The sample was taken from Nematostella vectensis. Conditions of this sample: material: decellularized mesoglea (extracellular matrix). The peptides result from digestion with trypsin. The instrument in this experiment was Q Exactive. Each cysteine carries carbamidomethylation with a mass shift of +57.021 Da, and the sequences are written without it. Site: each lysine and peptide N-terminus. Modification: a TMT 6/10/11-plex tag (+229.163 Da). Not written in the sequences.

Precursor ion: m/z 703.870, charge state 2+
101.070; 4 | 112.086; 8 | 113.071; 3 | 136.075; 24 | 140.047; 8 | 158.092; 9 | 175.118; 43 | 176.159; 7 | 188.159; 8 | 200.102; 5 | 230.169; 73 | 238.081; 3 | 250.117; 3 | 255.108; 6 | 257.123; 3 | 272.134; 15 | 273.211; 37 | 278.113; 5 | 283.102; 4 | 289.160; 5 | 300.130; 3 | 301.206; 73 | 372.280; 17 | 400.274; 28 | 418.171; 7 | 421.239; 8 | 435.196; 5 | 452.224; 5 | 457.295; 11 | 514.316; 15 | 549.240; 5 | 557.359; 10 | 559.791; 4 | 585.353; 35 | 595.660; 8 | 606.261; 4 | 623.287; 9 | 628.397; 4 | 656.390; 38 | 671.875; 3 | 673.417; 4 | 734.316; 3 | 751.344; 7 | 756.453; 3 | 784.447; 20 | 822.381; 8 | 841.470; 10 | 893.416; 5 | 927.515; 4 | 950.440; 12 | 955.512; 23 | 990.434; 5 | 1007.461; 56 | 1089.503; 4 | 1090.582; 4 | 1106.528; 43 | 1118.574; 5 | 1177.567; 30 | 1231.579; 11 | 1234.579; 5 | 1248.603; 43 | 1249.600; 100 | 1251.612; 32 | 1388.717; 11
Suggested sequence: AVGGAAQGNYNR [0.99]
Modified residues: only the fixed ones | Monoisotopic mass: 1405.7265 Da | Intensity explained: 70% | Bonds covered: 11 of 11 | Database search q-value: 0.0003 | From protein: UAP56-interacting factor (NEMVEDRAFT_v1g247672, A7SVP5) | Observed mass: 1405.725 Da
Interpreted peaks: 175.118 y1, 289.160 y2, 452.224 y3, 623.287 y5, 751.344 y6, 822.381 y7, 893.416 y8, 950.440 y9, 1007.461 y10, 1106.528 y11, 301.206 b1, 400.274 b2, 457.295 b3, 514.316 b4, 585.353 b5, 656.390 b6, 784.447 b7, 841.470 b8, 955.512 b9, 1118.574 b10, 158.092 y1-NH3, 272.134 y2-NH3, 435.196 y3-NH3, 549.240 y4-NH3, 606.261 y5-NH3, 734.316 y6-NH3, 990.434 y10-NH3, 1089.503 y11-NH3, 273.211 a1, 372.280 a2, 557.359 a5, 628.397 a6, 756.453 a7, 927.515 a9, 1090.582 a10, 200.102 internal AQ, 250.117 internal NY-CO, 257.123 internal AQG, 278.113 internal NY, 300.130 internal QGN, 101.070 Imm-Q, 112.086 Imm-R-NH3, 136.075 Imm-Y, 230.169 intact tag